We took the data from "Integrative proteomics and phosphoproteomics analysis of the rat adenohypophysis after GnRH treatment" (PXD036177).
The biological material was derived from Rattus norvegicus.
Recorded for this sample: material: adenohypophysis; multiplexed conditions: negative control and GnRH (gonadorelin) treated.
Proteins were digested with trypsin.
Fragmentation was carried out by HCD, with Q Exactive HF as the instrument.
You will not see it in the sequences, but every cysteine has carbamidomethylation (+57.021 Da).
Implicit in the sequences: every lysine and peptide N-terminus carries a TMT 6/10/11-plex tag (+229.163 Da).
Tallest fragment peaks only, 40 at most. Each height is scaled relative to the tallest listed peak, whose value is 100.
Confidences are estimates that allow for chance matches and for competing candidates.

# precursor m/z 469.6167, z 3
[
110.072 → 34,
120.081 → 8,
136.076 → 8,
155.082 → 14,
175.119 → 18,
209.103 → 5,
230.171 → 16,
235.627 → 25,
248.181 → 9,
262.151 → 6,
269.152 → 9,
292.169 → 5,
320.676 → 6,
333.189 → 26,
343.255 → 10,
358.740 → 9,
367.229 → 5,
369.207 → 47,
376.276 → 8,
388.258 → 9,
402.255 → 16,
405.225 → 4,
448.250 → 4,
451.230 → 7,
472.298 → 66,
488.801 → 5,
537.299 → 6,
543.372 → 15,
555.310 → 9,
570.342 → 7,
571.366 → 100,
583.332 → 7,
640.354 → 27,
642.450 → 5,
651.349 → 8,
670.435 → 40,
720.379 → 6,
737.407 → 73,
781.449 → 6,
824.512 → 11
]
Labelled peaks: 110.072 imm H; 155.082 int. PG; 175.119 y1; 209.103 int. HA; 230.171 whole tag; 235.627 y4^2; 262.151 y2; 292.169 y5^2; 333.189 y3; 343.255 b1; 369.207 y7^2; 405.225 int. PGLH; 472.298 b2; 543.372 a3; 571.366 b3; 583.332 y5; 640.354 y6; 670.435 b4; 720.379 y7-NH3; 737.407 y7; 824.512 b6
What it could be:
- LEVVPGLHASR (confidence 0.99)
Formula: C60[13C]4H108N17[15N]O17
Monoisotopic mass: 1405.8244 Da
Mass error: +2.7 ppm
Share of listed intensity explained: 79%
Bonds covered: 10 of 10
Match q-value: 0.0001
Residues the ladder does not order: none